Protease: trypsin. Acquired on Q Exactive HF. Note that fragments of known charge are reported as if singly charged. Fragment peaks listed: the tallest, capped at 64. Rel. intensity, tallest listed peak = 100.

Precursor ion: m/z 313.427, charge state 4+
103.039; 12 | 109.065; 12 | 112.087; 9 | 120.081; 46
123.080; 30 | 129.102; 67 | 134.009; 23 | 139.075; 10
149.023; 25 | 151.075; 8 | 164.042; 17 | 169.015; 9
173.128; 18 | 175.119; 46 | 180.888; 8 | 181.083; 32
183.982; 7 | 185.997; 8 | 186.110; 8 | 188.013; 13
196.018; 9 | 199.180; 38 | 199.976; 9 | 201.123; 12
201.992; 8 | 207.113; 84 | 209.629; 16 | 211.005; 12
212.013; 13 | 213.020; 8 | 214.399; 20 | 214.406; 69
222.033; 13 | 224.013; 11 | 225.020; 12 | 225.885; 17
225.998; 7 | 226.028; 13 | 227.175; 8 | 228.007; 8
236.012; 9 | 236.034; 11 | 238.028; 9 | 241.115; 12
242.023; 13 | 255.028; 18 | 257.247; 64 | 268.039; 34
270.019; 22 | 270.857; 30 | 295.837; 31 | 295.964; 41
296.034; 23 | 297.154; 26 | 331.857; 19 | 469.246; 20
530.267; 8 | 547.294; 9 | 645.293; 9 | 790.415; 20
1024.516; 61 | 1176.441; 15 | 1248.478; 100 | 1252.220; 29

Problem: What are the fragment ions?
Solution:
  175.119 y(1) +R
  209.629 y(3)++ +SR
  547.294 y(4) +E
  790.415 y(6) +KD
  469.246 y(7)++ +F
  1024.516 y(8) +S
  227.175 b(2) +LI
  530.267 y(4)-NH3
  645.293 y(5)-NH3
  199.180 a(2)
  112.087 immonium R-NH3
  120.081 immonium F

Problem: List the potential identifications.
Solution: LISFKDESRR
Chance of being right: 99%
Could also be: none found

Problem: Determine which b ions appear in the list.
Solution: b2.

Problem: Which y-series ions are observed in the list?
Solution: y1, y3, y4, y6, y7 and y8.

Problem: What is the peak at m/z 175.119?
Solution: The signal at m/z 175.119 corresponds to y(1), namely the last residue (R), charge 1+.

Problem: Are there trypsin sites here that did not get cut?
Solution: The peptide has 2, after K5 and R9.